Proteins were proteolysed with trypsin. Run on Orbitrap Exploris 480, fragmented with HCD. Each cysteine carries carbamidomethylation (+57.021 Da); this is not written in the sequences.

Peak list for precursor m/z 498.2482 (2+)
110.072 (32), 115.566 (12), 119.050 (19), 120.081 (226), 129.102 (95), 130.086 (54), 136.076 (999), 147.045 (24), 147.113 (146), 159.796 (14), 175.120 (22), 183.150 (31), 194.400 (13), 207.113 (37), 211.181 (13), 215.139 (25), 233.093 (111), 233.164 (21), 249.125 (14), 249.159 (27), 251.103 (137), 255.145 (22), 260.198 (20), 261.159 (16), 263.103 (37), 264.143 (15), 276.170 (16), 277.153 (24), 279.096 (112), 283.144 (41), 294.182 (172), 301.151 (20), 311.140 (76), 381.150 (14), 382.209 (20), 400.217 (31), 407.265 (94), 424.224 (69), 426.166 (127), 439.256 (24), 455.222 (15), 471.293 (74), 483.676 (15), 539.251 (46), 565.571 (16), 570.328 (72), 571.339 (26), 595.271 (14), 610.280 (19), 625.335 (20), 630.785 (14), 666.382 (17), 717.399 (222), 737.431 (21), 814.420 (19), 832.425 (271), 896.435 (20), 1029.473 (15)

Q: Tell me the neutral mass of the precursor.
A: In daltons, 994.482, from (m/z − 1.00728) × 2.

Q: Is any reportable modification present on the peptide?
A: No, none.

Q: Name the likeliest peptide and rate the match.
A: YDFYLFK
ID confidence: near certain

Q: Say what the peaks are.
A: 136.08 imm. Y | 832.43 y6 | 120.08 imm. F | 717.40 y5 | 294.18 y2 | 147.11 y1 | 251.10 a2 | 426.17 b3 | 279.10 b2 | 129.10 y1-H2O | 407.27 y3 | 311.14 internal FY | 570.33 y4 | 424.22 internal FYL | 130.09 y1-NH3 | 539.25 internal DFYL | 283.14 internal FY-CO | 263.10 internal DF | 277.15 y2-NH3 | 233.16 internal LF-CO | 814.42 y6-H2O | 276.17 y2-H2O | 261.16 internal LF

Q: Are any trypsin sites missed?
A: None present.

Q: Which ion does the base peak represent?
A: The peak at m/z 136.076 is imm. Y: the immonium ion of tyrosine.

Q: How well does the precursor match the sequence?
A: The mass error is +1.8 ppm, as the calculated m/z is 498.2473.